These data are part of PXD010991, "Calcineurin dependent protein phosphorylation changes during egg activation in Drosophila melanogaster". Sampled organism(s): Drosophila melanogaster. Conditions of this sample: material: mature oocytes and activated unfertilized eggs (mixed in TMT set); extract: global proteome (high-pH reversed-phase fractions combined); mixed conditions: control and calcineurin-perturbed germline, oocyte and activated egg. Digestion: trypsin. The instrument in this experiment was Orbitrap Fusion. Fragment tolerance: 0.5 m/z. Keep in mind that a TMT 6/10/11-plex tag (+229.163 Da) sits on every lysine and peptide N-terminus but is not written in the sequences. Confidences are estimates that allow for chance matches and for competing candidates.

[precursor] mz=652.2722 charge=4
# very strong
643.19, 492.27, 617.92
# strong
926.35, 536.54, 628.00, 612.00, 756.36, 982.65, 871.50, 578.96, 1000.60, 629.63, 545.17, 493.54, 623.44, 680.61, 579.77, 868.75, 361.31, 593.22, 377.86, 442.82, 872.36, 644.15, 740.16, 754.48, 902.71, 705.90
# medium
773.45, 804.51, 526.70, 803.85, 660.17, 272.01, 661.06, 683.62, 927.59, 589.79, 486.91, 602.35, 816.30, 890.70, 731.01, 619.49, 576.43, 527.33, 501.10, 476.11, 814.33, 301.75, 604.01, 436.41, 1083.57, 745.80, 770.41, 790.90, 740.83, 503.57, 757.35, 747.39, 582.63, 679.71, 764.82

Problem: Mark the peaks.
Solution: {"361.31": "y(3)+", "643.19": "y(5)+", "756.36": "y(6)+", "871.50": "y(7)+", "436.41": "y(7)++", "1000.60": "y(8)+", "492.27": "b(2)+", "593.22": "b(3)+", "1083.57": "b(7)+", "754.48": "b(11)++", "803.85": "b(12)++", "536.54": "b(12)+++", "868.75": "b(13)++", "926.35": "b(14)++", "617.92": "b(14)+++", "982.65": "b(15)++", "773.45": "y(7)-H3PO4+", "628.00": "precursor-H3PO4++++", "644.15": "y(5)+ isotope", "757.35": "y(6)+ isotope", "872.36": "y(7)+ isotope"}

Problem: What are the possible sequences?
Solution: FDTHTHDHDGDVEDIS[Phospho]DGER
Estimated probability: 99%

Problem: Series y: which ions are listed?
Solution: y3, y5, y6, y7 and y8.